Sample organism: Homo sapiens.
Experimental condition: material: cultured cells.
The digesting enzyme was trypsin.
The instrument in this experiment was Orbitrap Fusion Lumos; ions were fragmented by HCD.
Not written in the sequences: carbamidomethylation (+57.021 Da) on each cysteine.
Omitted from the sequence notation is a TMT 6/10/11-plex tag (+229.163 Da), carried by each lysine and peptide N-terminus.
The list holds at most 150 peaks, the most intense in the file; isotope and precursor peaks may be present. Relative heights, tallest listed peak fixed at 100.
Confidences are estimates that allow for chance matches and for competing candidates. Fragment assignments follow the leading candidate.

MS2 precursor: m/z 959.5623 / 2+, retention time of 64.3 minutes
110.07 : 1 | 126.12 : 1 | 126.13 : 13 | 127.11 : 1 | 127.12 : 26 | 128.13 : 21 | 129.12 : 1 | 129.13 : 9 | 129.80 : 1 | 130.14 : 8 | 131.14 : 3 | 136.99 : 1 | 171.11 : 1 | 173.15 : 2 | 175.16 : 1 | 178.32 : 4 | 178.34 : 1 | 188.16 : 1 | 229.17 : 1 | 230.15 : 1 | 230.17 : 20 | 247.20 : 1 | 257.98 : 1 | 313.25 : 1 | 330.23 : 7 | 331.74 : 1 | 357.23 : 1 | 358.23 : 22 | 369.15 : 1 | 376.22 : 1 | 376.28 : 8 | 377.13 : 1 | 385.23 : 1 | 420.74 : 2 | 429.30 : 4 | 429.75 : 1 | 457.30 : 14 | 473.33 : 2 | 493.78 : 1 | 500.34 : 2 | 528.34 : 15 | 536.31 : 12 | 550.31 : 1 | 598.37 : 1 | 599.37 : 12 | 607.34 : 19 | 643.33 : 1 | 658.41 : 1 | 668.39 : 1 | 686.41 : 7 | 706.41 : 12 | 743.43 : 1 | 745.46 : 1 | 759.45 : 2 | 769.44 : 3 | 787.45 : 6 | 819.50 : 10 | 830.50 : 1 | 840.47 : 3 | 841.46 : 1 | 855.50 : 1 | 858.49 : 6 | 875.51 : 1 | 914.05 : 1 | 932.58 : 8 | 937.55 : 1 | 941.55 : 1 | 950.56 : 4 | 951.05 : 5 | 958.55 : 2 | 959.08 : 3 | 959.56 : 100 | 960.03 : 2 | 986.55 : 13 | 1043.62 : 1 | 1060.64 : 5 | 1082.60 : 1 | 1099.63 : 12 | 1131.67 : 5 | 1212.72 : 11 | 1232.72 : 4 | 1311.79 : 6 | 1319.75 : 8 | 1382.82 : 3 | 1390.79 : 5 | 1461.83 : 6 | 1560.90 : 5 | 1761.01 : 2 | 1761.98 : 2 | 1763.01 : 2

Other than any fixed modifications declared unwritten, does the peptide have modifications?
Nope.

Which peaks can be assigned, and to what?
- reporter ion, 126.12
- reporter ion, 126.13
- reporter ion, 127.12
- reporter ion, 128.13
- reporter ion, 129.13
- reporter ion, 130.14
- reporter ion, 131.14
- intact tag, 230.17
- a1, 330.23
- b1, 358.23
- y1, 376.28
- a2, 429.30
- b2, 457.30
- a3, 500.34
- b3, 528.34
- y2, 536.31
- b4, 599.37
- y3, 607.34
- b5-H2O, 668.39
- b5, 686.41
- y4, 706.41
- a6, 759.45
- b6-H2O, 769.44
- b6, 787.45
- y5, 819.50
- a7, 830.50
- b7-H2O, 840.47
- b7-NH3, 841.46
- b7, 858.49
- y6, 932.58
- precursor-H2O++, 950.56
- precursor-H2O++ iso1, 951.05
- a8, 958.55
- precursor++, 959.56
- b8, 986.55
- y7-NH3, 1043.62
- y7, 1060.64
- b9-NH3, 1082.60
- b9, 1099.63
- y8, 1131.67
- b10, 1212.72
- y9, 1232.72
- b11, 1311.79
- y10, 1319.75
- b12, 1382.82
- y11, 1390.79
- y12, 1461.83
- y13, 1560.90

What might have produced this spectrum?
QVAASTAQLLVACK 0.99

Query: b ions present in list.
b1, b2, b3, b4, b5, b6, b7, b8, b9, b10, b11 and b12.

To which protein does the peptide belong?
Talin-1 (TLN1, Q9Y490), residues 2430 to 2443; number of other genes with the same peptide: 1.

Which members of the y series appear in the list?
y1, y2, y3, y4, y5, y6, y7, y8, y9, y10, y11, y12 and y13.